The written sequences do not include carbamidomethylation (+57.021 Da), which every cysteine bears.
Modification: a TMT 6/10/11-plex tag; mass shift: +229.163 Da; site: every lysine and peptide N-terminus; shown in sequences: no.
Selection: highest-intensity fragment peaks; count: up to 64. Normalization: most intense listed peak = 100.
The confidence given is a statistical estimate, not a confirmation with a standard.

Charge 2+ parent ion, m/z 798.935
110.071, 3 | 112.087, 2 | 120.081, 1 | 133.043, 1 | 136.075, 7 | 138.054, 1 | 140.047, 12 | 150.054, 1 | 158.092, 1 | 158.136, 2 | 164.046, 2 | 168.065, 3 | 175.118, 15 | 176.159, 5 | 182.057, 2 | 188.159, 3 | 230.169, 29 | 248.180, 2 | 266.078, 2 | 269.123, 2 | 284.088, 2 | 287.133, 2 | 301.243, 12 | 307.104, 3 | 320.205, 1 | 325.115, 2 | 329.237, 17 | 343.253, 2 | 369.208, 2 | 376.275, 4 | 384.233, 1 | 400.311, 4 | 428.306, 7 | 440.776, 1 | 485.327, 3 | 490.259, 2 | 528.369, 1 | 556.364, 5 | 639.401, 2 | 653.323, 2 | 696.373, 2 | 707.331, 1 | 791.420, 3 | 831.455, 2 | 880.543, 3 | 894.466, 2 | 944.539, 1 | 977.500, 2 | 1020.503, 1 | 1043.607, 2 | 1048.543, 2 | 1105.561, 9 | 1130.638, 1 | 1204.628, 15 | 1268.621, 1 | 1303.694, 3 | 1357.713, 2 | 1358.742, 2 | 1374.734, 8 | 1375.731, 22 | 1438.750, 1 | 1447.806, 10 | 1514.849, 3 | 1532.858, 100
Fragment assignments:
- 175.118: y1 +R
- 490.259: y4 +SVE
- 653.323: y5 +Y
- 894.466: y7 +QL
- 1268.621: y11
- 329.237: b1 +V
- 428.306: b2 +V
- 485.327: b3 +G
- 556.364: b4 +A
- 831.455: b6 +M[+15.9949]Q
- 944.539: b7 +L
- 158.092: y1-NH3
- 287.133: y2-NH3
- 977.500: y8-CH4SO
- 1048.543: y9-CH4SO
- 1105.561: y10-CH4SO
- 1204.628: y11-CH4SO
- 639.401: b5-CH4SO
- 880.543: b7-CH4SO
- 1043.607: b8-CH4SO
- 1130.638: b9-CH4SO
- 1358.742: b11-CH4SO
- 301.243: a1
- 400.311: a2
- 528.369: a4
- 112.087: imm(R-NH3)
- 136.075: imm(Y)
- 230.169: tag ion
Shortlist:
1. VVGAM[+15.9949]QLYSVER, 0.99
Elemental formula: C67[13C]4H118N17[15N]O21S; Calculated mass: 1595.8544 Da; Cleavages seen: 9 of 11; Protein's organism: Nematostella vectensis; Neutral mass: 1595.855 Da; Residues the ladder does not order: S9-E11

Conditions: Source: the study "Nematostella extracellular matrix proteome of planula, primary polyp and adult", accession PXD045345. Organism(s): Nematostella vectensis. enzyme=trypsin. MS used: Q Exactive.